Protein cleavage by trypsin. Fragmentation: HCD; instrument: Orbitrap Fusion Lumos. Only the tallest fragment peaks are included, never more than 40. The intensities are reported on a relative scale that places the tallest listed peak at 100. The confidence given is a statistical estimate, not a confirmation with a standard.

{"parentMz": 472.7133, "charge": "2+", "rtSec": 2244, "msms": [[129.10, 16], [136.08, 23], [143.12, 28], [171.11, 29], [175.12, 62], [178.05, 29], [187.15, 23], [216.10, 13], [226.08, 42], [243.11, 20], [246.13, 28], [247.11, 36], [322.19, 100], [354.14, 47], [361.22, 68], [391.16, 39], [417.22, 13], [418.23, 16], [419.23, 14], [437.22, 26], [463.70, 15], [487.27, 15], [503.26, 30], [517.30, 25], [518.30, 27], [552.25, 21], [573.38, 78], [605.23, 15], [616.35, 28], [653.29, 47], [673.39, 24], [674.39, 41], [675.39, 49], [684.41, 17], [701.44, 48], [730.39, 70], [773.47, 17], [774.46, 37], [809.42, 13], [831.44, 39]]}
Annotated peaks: 136.08 imm Y | 175.12 y1 | 322.19 y2 | 437.22 y3 | 463.70 prec-H2O^2 | 552.25 y4 | 605.23 b5-H2O | 653.29 y5
Interpretation: QYTDDFR [99%]
Formula: C41H57N11O15
Precursor mass error: +9.0 ppm
Share of listed intensity explained: 23%
Bonds covered: 5 of 6
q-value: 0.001